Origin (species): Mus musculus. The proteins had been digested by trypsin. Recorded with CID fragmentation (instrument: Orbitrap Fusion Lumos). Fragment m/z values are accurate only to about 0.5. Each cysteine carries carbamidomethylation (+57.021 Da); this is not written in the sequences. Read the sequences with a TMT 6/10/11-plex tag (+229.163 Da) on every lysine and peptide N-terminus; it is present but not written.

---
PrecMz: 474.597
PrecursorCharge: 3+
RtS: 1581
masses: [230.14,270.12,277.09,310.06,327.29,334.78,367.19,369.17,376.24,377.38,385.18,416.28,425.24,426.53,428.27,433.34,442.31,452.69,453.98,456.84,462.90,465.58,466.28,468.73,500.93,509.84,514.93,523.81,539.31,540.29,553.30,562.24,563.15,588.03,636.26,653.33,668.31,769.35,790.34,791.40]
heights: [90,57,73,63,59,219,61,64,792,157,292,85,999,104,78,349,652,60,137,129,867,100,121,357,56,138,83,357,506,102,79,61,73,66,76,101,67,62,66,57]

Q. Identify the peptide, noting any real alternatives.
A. HVSDTNYK
Match probability: 99%
Also possible: nothing close

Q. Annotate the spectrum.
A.
- 270.12: y2++
- 277.09: b3++
- 327.29: y3++
- 334.78: b4++
- 367.19: b1+
- 376.24: y1+
- 377.38: y1+ isotope
- 385.18: b5++
- 433.34: b6-H2O++
- 442.31: b6++
- 466.28: b2+
- 468.73: precursor-H2O+++
- 514.93: b7-H2O++
- 523.81: b7++
- 539.31: y2+
- 540.29: y2+ isotope
- 553.30: b3+
- 636.26: y3-NH3+
- 653.33: y3+
- 668.31: b4+
- 769.35: b5+

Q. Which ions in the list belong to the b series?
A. b1, b2, b3, b4, b5, b6 and b7.

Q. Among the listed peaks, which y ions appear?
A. y1, y2 and y3.

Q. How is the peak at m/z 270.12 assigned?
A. The ion observed at m/z 270.12 is y2++. It represents the last 2 residues (YK), charge 2+.

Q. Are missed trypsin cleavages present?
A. The peptide contains none.